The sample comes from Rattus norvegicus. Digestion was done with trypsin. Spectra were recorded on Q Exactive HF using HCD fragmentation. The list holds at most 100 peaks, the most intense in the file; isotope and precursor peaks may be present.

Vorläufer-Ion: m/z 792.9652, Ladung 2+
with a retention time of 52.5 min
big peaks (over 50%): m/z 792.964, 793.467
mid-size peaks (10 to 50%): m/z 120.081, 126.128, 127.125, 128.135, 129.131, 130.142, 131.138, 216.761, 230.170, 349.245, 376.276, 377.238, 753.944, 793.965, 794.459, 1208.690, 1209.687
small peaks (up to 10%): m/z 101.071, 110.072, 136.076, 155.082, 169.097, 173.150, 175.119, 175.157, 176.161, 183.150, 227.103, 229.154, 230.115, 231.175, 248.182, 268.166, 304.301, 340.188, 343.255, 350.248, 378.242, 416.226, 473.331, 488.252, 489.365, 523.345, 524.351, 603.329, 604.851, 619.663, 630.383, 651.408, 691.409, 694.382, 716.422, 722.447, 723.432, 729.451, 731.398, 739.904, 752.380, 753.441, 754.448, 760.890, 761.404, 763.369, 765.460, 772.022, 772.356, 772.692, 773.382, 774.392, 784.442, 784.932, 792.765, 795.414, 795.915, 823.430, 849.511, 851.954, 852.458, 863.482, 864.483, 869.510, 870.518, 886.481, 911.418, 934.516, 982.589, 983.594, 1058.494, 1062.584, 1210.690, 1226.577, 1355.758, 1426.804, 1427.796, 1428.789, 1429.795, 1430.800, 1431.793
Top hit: [TMT6plex]-FPELFAQFK[TMT6plex] (prob. 99%)
Elemental formula: C73[13C]8H119N13[15N]2O17
Precursor mass error: +2.6 ppm
Explained intensity: 71%
Neutral mass: 1583.916 Da
Residues the ladder does not order: P2-E3
Fragment ions:
101.07 → Imm-Q
120.08 → Imm-F
126.13 → reporter ion
127.13 → reporter ion
128.14 → reporter ion
129.13 → reporter ion
130.14 → reporter ion
131.14 → reporter ion
230.17 → whole tag
231.18 → whole tag 13C
340.19 → int(PEL)
349.25 → a1+
350.25 → a1+ 13C
376.28 → y1+
377.24 → b1+
378.24 → b1+ 13C
523.35 → y2+
524.35 → y2+ 13C
603.33 → b3+
604.85 → y8++
651.41 → y3+
716.42 → b4+
722.45 → y4+
784.44 → prec-NH3++
792.96 → prec++
793.47 → prec++ 13C
793.97 → prec++ 13C2
863.48 → b5+
864.48 → b5+ 13C
869.51 → y5+
870.52 → y5+ 13C
934.52 → b6+
982.59 → y6+
983.59 → y6+ 13C
1062.58 → b7+
1208.69 → y8+
1209.69 → y8+ 13C
1210.69 → y8+ 13C2